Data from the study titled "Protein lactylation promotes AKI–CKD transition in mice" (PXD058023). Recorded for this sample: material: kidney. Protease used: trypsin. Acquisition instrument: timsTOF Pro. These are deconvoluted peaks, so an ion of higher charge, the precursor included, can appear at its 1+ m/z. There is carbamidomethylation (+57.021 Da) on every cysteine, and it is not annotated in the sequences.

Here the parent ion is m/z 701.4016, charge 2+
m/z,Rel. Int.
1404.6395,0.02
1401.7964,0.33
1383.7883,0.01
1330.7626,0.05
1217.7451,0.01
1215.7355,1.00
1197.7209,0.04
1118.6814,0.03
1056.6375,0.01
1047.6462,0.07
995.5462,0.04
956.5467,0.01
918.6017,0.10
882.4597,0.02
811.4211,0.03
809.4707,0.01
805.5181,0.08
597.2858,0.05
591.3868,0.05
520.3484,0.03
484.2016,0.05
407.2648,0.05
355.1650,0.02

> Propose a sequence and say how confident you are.
ADPAELK(+86.04)AIFLK - 90%

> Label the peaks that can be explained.
y3 +FLK = 407.2648, y4 +I = 520.3484, y5 +A = 591.3868, y6 +K(+86.04) = 805.5181, y7 +L = 918.6017, y8 +E = 1047.6462, y9 +A = 1118.6814, y10 +P = 1215.7355, y11 +D = 1330.7626, b4 = 355.1650, b5 +E = 484.2016, b6 +L = 597.2858, b7 +K(+86.04) = 811.4211, b8 +A = 882.4597, b9 +I = 995.5462, y10-H2O = 1197.7209, prec = 1401.7964

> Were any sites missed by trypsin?
Zero missed sites.

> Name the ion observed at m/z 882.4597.
The ion observed at m/z 882.4597 is b8. It represents the first 8 residues (ADPAELKA), charge 1+.

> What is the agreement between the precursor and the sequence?
The calculated value is m/z 701.4030, and the resulting error is -2.0 ppm.

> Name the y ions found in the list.
y3, y4, y5, y6, y7, y8, y9, y10 and y11.